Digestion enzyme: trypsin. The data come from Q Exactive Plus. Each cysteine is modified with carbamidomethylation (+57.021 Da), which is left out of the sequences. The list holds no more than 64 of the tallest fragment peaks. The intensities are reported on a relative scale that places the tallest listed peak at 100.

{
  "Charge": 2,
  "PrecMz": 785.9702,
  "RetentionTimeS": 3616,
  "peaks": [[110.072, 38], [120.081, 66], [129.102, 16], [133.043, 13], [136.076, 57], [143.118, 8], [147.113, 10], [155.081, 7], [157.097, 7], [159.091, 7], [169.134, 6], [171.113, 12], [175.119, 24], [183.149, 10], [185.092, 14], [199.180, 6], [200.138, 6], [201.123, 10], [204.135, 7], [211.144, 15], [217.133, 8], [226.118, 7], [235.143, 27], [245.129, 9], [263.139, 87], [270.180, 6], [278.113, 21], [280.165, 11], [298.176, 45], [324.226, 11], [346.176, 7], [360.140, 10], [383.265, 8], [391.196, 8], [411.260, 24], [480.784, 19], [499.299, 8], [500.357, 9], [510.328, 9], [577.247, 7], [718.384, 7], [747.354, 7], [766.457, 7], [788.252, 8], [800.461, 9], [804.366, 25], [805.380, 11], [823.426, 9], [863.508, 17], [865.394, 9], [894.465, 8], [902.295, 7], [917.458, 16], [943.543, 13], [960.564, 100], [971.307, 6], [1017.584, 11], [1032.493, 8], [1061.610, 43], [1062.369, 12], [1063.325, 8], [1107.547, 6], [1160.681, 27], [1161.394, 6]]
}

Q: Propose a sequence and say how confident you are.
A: SPLLVTPPGPLPQVR
Chance of being right: 99%
Close rivals: nothing close

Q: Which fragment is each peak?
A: 960.564 (y9), 298.176 (b3), 1061.610 (y10), 1160.681 (y11), 411.260 (b4), 175.119 (y1), 480.784 (y9²⁺), 863.508 (y8), 185.092 (b2), 943.543 (y9-NH3), 324.226 (int PLL), 280.165 (b3-H2O), 510.328 (b5), 499.299 (y4), 383.265 (a4), 157.097 (a2), 766.457 (y7), 270.180 (a3)

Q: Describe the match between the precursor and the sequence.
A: Computed m/z 785.9694, giving +1.0 ppm error.

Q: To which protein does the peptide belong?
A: SPATA31 domain-containing protein (JEQ12_009077, A0A836D526), residues 942 to 956; it is shared, with other genes numbering 2.

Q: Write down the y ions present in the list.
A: y1, y4, y7, y8, y9, y10 and y11.

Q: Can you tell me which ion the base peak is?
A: Ion y9 is the peak at m/z 960.564: the last 9 residues (PPGPLPQVR), charge 1+.